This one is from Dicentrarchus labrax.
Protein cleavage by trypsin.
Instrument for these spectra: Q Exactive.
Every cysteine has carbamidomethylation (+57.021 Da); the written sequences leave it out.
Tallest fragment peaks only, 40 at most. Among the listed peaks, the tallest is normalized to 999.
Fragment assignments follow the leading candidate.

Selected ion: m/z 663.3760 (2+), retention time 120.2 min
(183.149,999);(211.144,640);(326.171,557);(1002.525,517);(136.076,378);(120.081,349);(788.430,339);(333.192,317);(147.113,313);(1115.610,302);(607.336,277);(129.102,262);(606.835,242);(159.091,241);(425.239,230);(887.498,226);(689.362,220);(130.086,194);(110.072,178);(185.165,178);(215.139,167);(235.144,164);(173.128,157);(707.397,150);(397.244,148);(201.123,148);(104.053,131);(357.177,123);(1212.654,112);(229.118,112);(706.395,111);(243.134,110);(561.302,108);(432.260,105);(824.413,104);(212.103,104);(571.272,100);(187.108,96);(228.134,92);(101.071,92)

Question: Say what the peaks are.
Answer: 147.113 = y1, 333.192 = y2, 432.260 = y3, 561.302 = y4, 689.362 = y5, 788.430 = y6, 887.498 = y7, 1002.525 = y8, 1115.610 = y9, 1212.654 = y10, 606.835 = y10^2, 211.144 = b2, 129.102 = y1-18, 130.086 = y1-17, 183.149 = a2, 201.123 = int(LD-28), 228.134 = int(VQ), 229.118 = int(LD), 326.171 = int(PLD), 357.177 = int(VQE), 425.239 = int(PLDV), 101.071 = imm(Q), 159.091 = imm(W), 607.336 = y10^2 13C

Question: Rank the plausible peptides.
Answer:
1) IPLDVVQEVWK, 99%

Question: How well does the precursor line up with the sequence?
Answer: The error is -1.2 ppm relative to the theoretical m/z of 663.3768.